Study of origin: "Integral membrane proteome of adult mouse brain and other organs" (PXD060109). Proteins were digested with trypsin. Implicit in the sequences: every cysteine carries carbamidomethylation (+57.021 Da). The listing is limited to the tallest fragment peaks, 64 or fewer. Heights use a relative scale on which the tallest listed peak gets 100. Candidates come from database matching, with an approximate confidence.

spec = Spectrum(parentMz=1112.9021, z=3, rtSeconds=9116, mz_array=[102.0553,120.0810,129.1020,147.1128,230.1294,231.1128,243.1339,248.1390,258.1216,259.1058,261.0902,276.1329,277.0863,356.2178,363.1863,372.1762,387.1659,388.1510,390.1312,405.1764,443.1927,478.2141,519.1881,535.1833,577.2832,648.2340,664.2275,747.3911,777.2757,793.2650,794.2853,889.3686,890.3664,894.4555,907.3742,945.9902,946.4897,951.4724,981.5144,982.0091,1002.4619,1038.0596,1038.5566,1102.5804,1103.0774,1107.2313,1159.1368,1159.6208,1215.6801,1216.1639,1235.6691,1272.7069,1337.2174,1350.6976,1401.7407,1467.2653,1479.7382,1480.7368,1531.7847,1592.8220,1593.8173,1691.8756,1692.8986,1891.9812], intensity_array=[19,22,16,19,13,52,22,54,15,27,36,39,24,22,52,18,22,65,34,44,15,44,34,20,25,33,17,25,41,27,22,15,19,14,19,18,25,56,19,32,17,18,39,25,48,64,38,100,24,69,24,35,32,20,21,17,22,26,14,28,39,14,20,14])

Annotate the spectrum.
147.1128 y1 +K
363.1863 y3 +SE
478.2141 y4 +D
577.2832 y5 +V
747.3911 y7 +GL
894.4555 y8 +F
951.4724 y9 +G
1235.6691 y12 +KGV
1350.6976 y13 +D
1479.7382 y14 +E
1592.8220 y15 +L
1691.8756 y16 +V
945.9902 y18++ +AQ
981.5144 y19++ +A
1038.0596 y20++ +L
1102.5804 y21++ +E
1159.1368 y22++ +L
1215.6801 y23++ +I
276.1329 b2 +QF
405.1764 b3 +E
907.3742 b7
129.1020 y1-H2O
258.1216 b2-H2O
259.1058 b2-NH3
387.1659 b3-H2O
388.1510 b3-NH3
519.1881 b4-NH3
648.2340 b5-NH3
777.2757 b6-NH3
889.3686 b7-H2O
890.3664 b7-NH3
1002.4619 b8-H2O
248.1390 a2
1107.2313 p-NH3+++
243.1339 internal EL
261.0902 internal EM
356.2178 internal ELI
372.1762 internal EEL
390.1312 internal EME
102.0553 imm E
120.0810 imm F
946.4897 y18++ 13C
982.0091 y19++ 13C
1038.5566 y20++ 13C
1103.0774 y21++ 13C
1480.7368 y14 13C
1593.8173 y15 13C

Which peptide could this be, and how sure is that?
QFEMEELILELAAQVLEDKGVGFGLVDSEK - firm, 99%

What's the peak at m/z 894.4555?
Assignment for m/z 894.4555: y8, i.e. the last 8 residues (FGLVDSEK), charge 1+.

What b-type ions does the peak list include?
b2, b3 and b7.

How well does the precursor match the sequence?
The computed m/z is 1112.9022; the error is therefore -0.1 ppm.

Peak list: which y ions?
y1, y3, y4, y5, y7, y8, y9, y12, y13, y14, y15, y16, y18, y19, y20, y21, y22 and y23.